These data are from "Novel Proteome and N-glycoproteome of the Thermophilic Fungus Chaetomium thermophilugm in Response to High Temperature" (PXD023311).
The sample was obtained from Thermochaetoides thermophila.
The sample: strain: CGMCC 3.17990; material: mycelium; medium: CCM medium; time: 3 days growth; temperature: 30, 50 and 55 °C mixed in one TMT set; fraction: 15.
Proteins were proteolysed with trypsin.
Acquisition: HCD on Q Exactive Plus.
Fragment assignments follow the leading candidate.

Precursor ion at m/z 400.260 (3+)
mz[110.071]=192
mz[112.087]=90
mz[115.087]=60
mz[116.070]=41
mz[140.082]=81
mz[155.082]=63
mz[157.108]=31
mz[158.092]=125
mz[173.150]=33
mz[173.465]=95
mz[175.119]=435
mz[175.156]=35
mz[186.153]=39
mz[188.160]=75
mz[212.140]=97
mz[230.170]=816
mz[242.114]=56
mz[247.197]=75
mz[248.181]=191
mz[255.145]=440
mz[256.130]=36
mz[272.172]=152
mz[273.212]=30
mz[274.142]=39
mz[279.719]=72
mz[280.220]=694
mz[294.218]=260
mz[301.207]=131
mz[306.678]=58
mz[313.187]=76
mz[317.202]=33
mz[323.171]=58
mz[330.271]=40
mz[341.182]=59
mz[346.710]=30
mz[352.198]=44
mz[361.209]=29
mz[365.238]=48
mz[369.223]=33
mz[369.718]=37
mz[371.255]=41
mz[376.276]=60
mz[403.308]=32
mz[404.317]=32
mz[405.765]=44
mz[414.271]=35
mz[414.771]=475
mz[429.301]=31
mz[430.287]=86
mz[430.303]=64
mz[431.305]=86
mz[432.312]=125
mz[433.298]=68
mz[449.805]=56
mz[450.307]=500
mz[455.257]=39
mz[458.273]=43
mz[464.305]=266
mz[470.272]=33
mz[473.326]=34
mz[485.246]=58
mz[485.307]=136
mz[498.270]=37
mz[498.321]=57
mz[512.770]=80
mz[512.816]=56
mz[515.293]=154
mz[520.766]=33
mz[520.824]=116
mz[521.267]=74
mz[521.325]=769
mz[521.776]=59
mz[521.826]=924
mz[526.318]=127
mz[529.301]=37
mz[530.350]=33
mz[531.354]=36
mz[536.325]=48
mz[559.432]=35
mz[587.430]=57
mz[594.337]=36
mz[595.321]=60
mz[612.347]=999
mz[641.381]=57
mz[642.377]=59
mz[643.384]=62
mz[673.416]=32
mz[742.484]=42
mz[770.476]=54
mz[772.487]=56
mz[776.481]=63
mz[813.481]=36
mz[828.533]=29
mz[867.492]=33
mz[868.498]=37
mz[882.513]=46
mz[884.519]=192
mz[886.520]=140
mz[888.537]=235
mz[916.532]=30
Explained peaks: imm(R-NH3) (112.09) | y_1-H2O (157.11) | y_1-NH3 (158.09) | y_1 (175.12) | intact tag (230.17) | PGS internal (242.11) | y_2-NH3 (255.15) | y_2 (272.17) | b_1++ (294.22) | y_6++ (306.68) | PGSV internal (341.18) | b_3++ (371.26) | b_4-H2O++ (405.77) | b_4++ (414.77) | y_4 (458.27) | b_5++ (464.31) | y_5-NH3 (498.27) | y_5 (515.29) | a_1 (559.43) | b_1 (587.43) | y_6-H2O (594.34) | y_6-NH3 (595.32) | y_6 (612.35) | b_4 (828.53)
Top hit: [+229.1629]-K[+229.1629]PGSVPR
Match probability: 0.99
Lower-ranked matches: none
Elemental formula: C48[13C]8H97N13[15N]2O13
Monoisotopic mass: 1197.7599 Da
Matched intensity: 39%
From protein: 26S proteasome regulatory subunit RPN2 (CTHT_0018170, G0S2R3)
Location: 692-698
Precursor neutral mass: 1197.758 Da